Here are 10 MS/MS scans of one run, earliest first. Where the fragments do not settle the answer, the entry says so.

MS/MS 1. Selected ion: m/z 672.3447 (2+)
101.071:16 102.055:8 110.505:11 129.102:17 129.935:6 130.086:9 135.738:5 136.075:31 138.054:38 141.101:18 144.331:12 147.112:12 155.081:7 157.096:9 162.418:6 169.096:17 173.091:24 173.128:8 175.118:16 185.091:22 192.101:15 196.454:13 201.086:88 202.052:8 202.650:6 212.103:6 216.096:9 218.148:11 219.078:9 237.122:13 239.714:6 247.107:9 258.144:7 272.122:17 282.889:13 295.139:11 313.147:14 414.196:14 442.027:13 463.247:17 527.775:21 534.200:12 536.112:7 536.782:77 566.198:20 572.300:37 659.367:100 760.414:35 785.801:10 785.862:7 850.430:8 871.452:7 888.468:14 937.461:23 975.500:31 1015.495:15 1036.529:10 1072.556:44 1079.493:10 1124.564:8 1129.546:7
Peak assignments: y1 +K = 147.112, y2 +A = 218.148, y5 +SSA = 463.247, y7 +PV = 659.367, y8 +T = 760.414, y9 +Q = 888.468, y10 +S = 975.500, y11 +P = 1072.556, y11 2+ = 536.782, y12 2+ +A = 572.300, b2 +AE = 201.086, b3 +A = 272.122, y1-H2O = 129.102, y1-NH3 = 130.086, y9-NH3 = 871.452, y11-H2O 2+ = 527.775, a2 = 173.091, int AP-CO = 141.101, int PS-CO = 157.096, int AP = 169.096, int PS = 185.091, int SQ = 216.096, int PSQ-H2O = 295.139, int PSQ = 313.147, int PSQT = 414.196, imm(Q) = 101.071, imm(E) = 102.055
What it could be:
1. AEAPSQTPVSSAAK | 0.99
Matched intensity: 64% | Protein's organism: Sparus aurata

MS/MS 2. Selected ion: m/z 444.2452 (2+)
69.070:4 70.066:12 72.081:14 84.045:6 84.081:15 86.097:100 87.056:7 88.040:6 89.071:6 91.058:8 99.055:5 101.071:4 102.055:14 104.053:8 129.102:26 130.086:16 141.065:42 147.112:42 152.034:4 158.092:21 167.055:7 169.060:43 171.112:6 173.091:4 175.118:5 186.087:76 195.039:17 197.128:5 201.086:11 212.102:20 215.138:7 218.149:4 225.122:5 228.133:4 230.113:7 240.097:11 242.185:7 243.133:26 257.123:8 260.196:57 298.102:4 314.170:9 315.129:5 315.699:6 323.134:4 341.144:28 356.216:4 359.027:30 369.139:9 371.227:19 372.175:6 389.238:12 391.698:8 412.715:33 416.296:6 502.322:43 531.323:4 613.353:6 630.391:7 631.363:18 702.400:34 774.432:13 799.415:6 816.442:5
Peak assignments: y1 +K = 147.112, y2 +L = 260.196, y3 +E = 389.238, y4 +L = 502.322, y5 +E = 631.363, y6 +A = 702.400, y7 +N = 816.442, b2 +AN = 186.087, b3 +A = 257.123, y1-H2O = 129.102, y1-NH3 = 130.086, y2-H2O = 242.185, y3-H2O = 371.227, y5-H2O = 613.353, y7-NH3 = 799.415, b2-NH3 = 169.060, b3-NH3 = 240.097, b4-NH3 = 369.139, a2 = 158.092, int AE-CO = 173.091, int AE = 201.086, int EL-CO = 215.138, int EL-H2O = 225.122, int EL = 243.133, int AEL = 314.170, int NAE = 315.129, int LEL = 356.216, int ELE = 372.175, imm(E-H2O) = 84.045, imm(K-NH3) = 84.081, imm(L/I) = 86.097, imm(N) = 87.056, imm(E) = 102.055
What it could be:
1. ANAELELK | 0.99
Matched intensity: 67%

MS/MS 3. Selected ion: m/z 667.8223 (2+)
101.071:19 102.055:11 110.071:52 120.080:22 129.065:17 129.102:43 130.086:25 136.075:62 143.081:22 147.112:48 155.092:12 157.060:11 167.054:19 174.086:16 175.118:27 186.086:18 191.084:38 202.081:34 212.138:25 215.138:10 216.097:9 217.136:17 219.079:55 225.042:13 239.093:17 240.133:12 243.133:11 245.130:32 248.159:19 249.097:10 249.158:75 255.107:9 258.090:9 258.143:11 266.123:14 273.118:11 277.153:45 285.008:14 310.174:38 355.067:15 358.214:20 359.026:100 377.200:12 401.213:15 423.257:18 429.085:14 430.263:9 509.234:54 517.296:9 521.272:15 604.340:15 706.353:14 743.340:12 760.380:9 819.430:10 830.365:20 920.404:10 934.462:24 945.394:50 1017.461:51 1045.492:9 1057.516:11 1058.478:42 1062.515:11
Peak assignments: y1 +K = 147.112, y2 +T = 248.159, y4 +C[+57.0215]I = 521.272, y6 +NA = 706.353, y7 +L = 819.430, y8 +D = 934.462, y9 +Q = 1062.515, b2 +NS = 202.081, b3 +A = 273.118, y1-H2O = 129.102, y1-NH3 = 130.086, y7-H2O 2+ = 401.213, y9-NH3 = 1045.492, b3-H2O = 255.107, a2 = 174.086, imm(Q) = 101.071
What it could be:
1. NSAQDLNAC[+57.0215]ITK | 0.99
Matched intensity: 21% | Protein's organism: Sparus aurata

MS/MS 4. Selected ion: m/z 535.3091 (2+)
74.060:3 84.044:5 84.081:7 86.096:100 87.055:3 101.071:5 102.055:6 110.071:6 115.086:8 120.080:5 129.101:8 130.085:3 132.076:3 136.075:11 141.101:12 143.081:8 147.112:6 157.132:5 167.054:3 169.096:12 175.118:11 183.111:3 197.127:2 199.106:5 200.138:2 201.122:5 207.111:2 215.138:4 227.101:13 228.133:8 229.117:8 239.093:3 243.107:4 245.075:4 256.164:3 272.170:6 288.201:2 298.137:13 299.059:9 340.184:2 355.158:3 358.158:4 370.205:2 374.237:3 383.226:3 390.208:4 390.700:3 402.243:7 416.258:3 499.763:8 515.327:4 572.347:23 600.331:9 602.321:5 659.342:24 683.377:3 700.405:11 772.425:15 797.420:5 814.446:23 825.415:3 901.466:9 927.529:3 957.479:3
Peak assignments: y1 +R = 175.118, y2 +L = 288.201, y3 +N = 402.243, y4 +I = 515.327, y5 +G = 572.347, y6 +Q = 700.405, y7 +N = 814.446, y8 +I = 927.529, b2 +AA = 143.081, b3 +I = 256.164, b4 +N = 370.205, y6-NH3 = 683.377, y7-NH3 = 797.420, a2 = 115.086, int IN-CO = 200.138, int IN = 228.133, int NQ = 243.107, imm(Q-NH3) = 84.044, imm(L/I) = 86.096, imm(N) = 87.055, imm(Q) = 101.071
What it could be:
1. AAINQGINLR | 0.99
Matched intensity: 48% | Protein's organism: Sparus aurata
Probably mixed in: IDELPEGAVK/2 at m/z 535.79, with y1 = 147.112, b2 = 229.117, b3 = 358.158, y4 = 374.237, y6 = 600.331, y9 = 957.479

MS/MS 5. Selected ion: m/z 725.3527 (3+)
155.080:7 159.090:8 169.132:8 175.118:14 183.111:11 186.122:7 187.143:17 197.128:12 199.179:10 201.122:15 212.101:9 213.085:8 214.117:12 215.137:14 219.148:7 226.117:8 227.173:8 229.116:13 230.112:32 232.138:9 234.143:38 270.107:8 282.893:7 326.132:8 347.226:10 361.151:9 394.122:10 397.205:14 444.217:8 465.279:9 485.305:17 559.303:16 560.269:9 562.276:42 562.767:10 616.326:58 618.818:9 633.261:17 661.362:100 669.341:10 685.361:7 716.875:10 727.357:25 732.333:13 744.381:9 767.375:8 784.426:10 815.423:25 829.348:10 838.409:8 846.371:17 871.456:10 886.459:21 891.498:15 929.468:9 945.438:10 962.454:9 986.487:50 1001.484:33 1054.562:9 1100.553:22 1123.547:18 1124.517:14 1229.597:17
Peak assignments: y2 +SK = 234.143, y3 +L = 347.226, y5 +PD = 559.303, y6 +G = 616.326, y7 +Q = 744.381, y8 +A = 815.423, y9 +A = 886.459, y10 +D = 1001.484, y11 +V = 1100.553, y12 +E = 1229.597, b2 +TQ = 230.112, b3 +M = 361.151, b6 +SGQ = 633.261, b7 +V = 732.333, b8 +N = 846.371, b9 +V = 945.438, y7-NH3 = 727.357, b2-H2O = 212.101, b2-NH3 = 213.085, b8-NH3 = 829.348, int GPD = 270.107
What it could be:
1. TQMSGQVNVEVDAAQGPDLSK | 0.99
Matched intensity: 40% | Protein's organism: Sparus aurata

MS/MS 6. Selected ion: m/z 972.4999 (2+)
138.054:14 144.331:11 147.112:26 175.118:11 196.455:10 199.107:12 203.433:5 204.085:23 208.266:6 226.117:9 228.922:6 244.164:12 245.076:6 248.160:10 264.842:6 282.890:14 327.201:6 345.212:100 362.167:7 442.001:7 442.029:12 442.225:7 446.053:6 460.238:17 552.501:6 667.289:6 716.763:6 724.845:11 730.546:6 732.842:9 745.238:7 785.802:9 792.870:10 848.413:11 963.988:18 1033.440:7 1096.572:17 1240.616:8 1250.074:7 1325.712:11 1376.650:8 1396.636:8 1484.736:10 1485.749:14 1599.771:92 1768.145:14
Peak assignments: y1 +K = 147.112, y2 +T = 248.160, y3 +P = 345.212, y4 +D = 460.238, y8 = 848.413, b10 = 1096.572, b12 +GS = 1240.616, b14 +IM = 1484.736, b15 +D = 1599.771, y3-H2O = 327.201, y4-H2O = 442.225, precursor-NH3 2+ = 963.988, int PT = 199.107, b14 M+1 = 1485.749
What it could be:
1. IRDALQGNEVGSIMDPTK | 0.90
Matched intensity: 54%

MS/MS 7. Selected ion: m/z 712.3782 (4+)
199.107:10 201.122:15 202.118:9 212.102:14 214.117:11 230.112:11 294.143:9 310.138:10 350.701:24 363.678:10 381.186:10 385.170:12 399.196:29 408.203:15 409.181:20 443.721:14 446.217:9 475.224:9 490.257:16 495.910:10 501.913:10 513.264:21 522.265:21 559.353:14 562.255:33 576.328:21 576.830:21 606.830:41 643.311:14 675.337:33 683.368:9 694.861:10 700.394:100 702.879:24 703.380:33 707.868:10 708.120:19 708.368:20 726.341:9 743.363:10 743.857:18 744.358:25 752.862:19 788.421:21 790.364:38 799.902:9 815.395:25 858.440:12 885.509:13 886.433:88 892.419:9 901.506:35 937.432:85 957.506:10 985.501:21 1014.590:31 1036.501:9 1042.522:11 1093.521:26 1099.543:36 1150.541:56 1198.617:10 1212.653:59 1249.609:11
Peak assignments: y4 = 490.257, y6 +PI = 700.394, y6 2+ = 350.701, y8 +GK = 885.509, y11 +PTE = 1212.653, y11 2+ = 606.830, b2 +QT = 230.112, y6-NH3 = 683.368, b2-H2O = 212.102, b8-H2O 2+ = 446.217, b13-NH3 2+ = 752.862, a2 = 202.118, precursor-H2O 4+ = 707.868, precursor-NH3 4+ = 708.120, int PTEG = 385.170, int PTEGK = 513.264, precursor-NH3 4+ M+1 = 708.368
What it could be:
1. QTVQDTVHIFQHSIPTEGKPITNQK | 0.60
Probably mixed in: RGTGGVDTAAVGGVFDISNADR/3 at m/z 712.35, with y4 = 475.224, y5 = 562.255, b7 = 643.311, y6 = 675.337, b8 = 744.358, y7 = 790.364, b9 = 815.395, b10 = 886.433, y8 = 937.432, b11 = 985.501, y9 = 1036.501, b12 = 1042.522, y10 = 1093.521, b13 = 1099.543, y11 = 1150.541, b14 = 1198.617, y12 = 1249.609

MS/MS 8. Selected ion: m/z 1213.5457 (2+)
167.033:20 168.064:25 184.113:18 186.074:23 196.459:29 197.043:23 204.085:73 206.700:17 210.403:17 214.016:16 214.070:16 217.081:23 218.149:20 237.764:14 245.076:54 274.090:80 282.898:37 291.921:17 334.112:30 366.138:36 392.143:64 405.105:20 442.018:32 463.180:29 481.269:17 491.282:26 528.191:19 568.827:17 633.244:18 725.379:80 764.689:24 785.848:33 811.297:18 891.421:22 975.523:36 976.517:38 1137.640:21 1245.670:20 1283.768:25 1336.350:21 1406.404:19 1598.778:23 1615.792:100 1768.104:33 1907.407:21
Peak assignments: y2 +AK = 218.149, y5 +SSV = 491.282, y7 +AY = 725.379, y9 +HI = 975.523, y15 = 1615.792, b2 +DE = 245.076, b3 +F = 392.143, b4 +A = 463.180, b6-H2O = 633.244, a2 = 217.081, int PADDE = 528.191
What it could be:
1. DEFASTC[+57.0215]PADDEIHIAYSSVAK | 0.90
Matched intensity: 34% | Protein's organism: Sparus aurata

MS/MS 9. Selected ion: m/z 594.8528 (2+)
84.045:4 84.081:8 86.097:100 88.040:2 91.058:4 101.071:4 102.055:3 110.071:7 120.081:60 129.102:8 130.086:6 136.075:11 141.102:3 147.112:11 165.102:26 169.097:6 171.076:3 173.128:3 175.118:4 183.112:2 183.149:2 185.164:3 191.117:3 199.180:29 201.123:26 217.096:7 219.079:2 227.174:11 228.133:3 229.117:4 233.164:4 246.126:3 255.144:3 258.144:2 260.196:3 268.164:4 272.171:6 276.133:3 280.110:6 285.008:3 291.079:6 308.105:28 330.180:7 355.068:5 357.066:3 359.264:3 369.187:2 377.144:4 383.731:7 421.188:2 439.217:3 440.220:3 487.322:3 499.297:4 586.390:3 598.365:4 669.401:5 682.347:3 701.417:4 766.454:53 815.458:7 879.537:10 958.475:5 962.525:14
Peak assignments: y1 +K = 147.112, y2 +L = 260.196, y3 +V = 359.264, y4 +Q = 487.322, y5 +V = 586.390, y6 +D = 701.417, y7 +N = 815.458, y8 +F = 962.525, b2 +LL = 227.174, y1-H2O = 129.102, y1-NH3 = 130.086, a2 = 199.180, int VQ = 228.133, int FND = 377.144, imm(Q-NH3) = 84.045, imm(K-NH3) = 84.081, imm(L/I) = 86.097, imm(D) = 88.040, imm(Q) = 101.071, imm(F) = 120.081
What it could be:
1. LLFNDVQVLK | 0.99
Matched intensity: 48% | Protein's organism: Sparus aurata

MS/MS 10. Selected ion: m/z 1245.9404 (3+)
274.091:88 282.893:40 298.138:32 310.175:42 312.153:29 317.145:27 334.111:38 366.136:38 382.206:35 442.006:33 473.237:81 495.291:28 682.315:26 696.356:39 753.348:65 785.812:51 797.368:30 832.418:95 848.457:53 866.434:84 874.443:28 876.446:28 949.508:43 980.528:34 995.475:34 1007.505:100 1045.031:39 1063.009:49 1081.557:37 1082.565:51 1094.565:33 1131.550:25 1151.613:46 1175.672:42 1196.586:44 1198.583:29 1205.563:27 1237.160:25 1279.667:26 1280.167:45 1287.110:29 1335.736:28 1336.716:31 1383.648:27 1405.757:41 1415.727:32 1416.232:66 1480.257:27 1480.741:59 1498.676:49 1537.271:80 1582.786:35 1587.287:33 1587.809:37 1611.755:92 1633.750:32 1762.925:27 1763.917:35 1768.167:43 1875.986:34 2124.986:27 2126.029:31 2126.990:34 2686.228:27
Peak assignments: y2 +YK = 310.175, y3 +Y = 473.237, y6 +PYV = 832.418, y7 +Y = 995.475, y17 2+ = 1063.009, b7 = 682.315, b8 +A = 753.348, b9 +I = 866.434, b14 = 1383.648, b15 +D = 1498.676, b16 +I = 1611.755, b16-H2O 2+ = 797.368, int SSAA = 317.145, int PGLN = 382.206, int PGLNL = 495.291
What it could be:
1. HLDSSAAAIIDSAMDIPGLNLSQQEYYPYVYYK | 0.90
Matched intensity: 28% | Protein's organism: Sparus aurata

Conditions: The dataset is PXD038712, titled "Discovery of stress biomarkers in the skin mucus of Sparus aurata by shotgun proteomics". Biological source: Sparus aurata. Proteolytic enzyme: trypsin. The instrument in this experiment was Q Exactive.